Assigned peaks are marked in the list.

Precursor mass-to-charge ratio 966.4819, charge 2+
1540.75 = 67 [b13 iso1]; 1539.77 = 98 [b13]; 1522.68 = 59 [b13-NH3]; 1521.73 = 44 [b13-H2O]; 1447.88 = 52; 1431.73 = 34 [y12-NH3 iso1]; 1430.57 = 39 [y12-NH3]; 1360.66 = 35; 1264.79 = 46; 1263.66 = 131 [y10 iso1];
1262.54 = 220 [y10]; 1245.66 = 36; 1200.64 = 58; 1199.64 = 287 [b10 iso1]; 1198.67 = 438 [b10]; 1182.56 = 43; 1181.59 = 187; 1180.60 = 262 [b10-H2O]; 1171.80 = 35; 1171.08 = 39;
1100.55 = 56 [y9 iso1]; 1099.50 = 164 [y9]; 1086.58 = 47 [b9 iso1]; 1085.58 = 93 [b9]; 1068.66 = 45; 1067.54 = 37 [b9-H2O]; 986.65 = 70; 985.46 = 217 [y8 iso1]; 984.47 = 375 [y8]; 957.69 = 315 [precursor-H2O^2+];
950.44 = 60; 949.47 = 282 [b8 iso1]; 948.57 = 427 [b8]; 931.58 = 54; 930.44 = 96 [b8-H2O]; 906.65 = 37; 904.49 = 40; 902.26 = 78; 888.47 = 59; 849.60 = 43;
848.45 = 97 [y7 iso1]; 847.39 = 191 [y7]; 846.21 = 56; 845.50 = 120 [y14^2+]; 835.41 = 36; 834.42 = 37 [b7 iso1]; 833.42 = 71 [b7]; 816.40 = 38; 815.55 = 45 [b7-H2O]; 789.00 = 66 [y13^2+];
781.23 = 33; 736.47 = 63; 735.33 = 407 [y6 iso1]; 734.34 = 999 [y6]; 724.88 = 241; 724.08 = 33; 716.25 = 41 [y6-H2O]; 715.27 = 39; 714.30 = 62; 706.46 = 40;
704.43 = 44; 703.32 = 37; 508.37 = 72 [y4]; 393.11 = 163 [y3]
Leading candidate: EILEGKYDHIPEDAFR (very strong, 99%)
Modifications: none
Formula: C87H130N22O28
Theoretical neutral mass: 1930.9425 Da
Share of listed intensity explained: 78%
Backbone bonds with an ion: 9 of 15
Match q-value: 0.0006
From protein: ATP synthase subunit beta (atpD, A0A7V9Z5L1)
Protein positions: 439-454
Protein's organism: Thermaerobacillus caldiproteolyticus
Order taken from the database: E1-I2, E4-K6, P11-E12, A14-R16

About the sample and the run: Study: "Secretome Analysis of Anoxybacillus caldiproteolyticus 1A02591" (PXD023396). The sample was obtained from Thermaerobacillus caldiproteolyticus. Secreted proteases of a thermophilic deep-sea hydrothermal vent bacterium were surveyed to understand its role in organic nitrogen degradation. The strain was grown in casein medium and the culture supernatant proteome was analysed in a single run. The sample: strain: 1A02591; material: culture supernatant (secretome); medium: casein medium (0.3% casein, 0.2% yeast extract, artificial seawater, pH 7.5); time: 12 h growth at 55°C; extract: TCA/acetone precipitated proteins, trypsin digest; genome: JAEILW000000000. Digested with trypsin. Instrument: LTQ Orbitrap Elite, CID. Fragment masses are of low resolution, good to about 0.5 m/z.